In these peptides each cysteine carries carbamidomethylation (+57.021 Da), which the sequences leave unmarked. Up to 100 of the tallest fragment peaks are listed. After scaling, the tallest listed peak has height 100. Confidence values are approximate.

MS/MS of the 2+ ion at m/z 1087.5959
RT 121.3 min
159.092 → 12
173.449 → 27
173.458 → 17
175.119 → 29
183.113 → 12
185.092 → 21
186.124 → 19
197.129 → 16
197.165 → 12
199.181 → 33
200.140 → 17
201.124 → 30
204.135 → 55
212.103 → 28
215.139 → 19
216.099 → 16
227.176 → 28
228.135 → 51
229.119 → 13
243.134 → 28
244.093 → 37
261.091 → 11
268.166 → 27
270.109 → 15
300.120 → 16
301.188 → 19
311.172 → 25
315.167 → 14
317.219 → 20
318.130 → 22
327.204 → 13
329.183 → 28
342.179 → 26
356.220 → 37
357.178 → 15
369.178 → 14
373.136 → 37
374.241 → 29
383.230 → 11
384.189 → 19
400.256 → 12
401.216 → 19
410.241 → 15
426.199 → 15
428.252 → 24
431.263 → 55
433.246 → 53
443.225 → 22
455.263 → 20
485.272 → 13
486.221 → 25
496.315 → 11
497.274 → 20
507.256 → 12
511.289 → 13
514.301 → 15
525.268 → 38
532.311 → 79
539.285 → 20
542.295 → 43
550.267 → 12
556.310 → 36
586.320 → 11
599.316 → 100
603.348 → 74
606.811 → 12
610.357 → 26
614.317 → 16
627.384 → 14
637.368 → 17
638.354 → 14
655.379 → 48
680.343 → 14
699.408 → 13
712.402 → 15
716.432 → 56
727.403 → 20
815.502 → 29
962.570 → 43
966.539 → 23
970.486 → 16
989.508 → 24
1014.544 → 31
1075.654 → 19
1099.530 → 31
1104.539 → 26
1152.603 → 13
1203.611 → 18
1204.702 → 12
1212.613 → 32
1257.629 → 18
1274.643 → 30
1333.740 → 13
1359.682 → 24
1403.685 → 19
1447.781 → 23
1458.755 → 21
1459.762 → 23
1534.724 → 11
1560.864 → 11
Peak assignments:
* 186.124 = y2-H2O
* 204.135 = y2
* 216.099 = int(TGG)
* 228.135 = int(GGL)
* 317.219 = y3
* 329.183 = int(TGGL)
* 357.178 = int(INE)
* 373.136 = int(NEE)
* 374.241 = y4
* 431.263 = y5
* 485.272 = b4
* 486.221 = int(INEE)
* 514.301 = y6-H2O
* 532.311 = y6
* 586.320 = y7-NH3
* 603.348 = y7
* 606.811 = b10²⁺
* 614.317 = b5
* 680.343 = b11²⁺
* 699.408 = y8-NH3
* 716.432 = y8
* 727.403 = b6
* 815.502 = y9
* 962.570 = y10
* 970.486 = b8
* 1014.544 = b19²⁺
* 1075.654 = y11
* 1099.530 = b9
* 1204.702 = y12
* 1212.613 = b10
* 1333.740 = y13
* 1359.682 = b11
* 1447.781 = y14
* 1458.755 = b12
* 1459.762 = b12 M+1
* 1560.864 = y15
Proposed sequence: KINEELNEEIFVLATGGLGK (90%)
Formula: C97H160N24O32 | Calculated monoisotopic mass: 2173.1630 Da | Share of listed intensity explained: 41% | Neutral mass: 2173.177 Da

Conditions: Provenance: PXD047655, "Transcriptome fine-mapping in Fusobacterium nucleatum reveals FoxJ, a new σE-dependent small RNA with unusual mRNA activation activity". Species: Fusobacterium nucleatum subsp. nucleatum ATCC 23726. The digestion used trypsin. Run on Orbitrap Fusion, fragmented with HCD.